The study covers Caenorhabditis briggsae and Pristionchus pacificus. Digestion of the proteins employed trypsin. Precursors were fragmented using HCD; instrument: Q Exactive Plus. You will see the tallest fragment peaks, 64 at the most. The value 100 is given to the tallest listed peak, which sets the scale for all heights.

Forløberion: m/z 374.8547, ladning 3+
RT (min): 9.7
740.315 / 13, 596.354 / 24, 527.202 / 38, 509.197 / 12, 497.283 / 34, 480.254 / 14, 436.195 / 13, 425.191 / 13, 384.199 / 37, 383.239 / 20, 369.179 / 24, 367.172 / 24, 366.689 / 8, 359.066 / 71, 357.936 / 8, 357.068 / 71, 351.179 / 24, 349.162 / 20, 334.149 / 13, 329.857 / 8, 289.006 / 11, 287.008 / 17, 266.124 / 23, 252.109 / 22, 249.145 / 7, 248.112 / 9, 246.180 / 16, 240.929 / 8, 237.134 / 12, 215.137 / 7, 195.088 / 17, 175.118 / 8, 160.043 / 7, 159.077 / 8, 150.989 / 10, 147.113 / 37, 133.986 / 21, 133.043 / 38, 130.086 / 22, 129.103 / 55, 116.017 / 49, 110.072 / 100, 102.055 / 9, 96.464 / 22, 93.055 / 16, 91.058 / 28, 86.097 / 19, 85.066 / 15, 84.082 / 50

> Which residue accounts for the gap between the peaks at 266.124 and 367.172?
The residue matching the gap of 101.048 is threonine (T), residue mass 101.048.

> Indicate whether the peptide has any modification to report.
Modified: yes (carbamidomethylation on C5).

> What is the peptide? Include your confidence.
HGATC[Carbamidomethyl]VNHVK, near certain

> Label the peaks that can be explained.
84.08 → Imm-K-NH3
110.07 → Imm-H
129.10 → y_1-H2O
130.09 → y_1-NH3
133.04 → Imm-C(cam)
147.11 → y_1
195.09 → b_2
246.18 → y_2
248.11 → b_3-H2O
249.15 → y_4²⁺
266.12 → b_3
349.16 → b_4-H2O
351.18 → int(VNH)
367.17 → b_4
369.18 → precursor-NH3³⁺
383.24 → y_3
480.25 → y_4-NH3
497.28 → y_4
509.20 → b_5-H2O
527.20 → b_5
596.35 → y_5
740.32 → b_7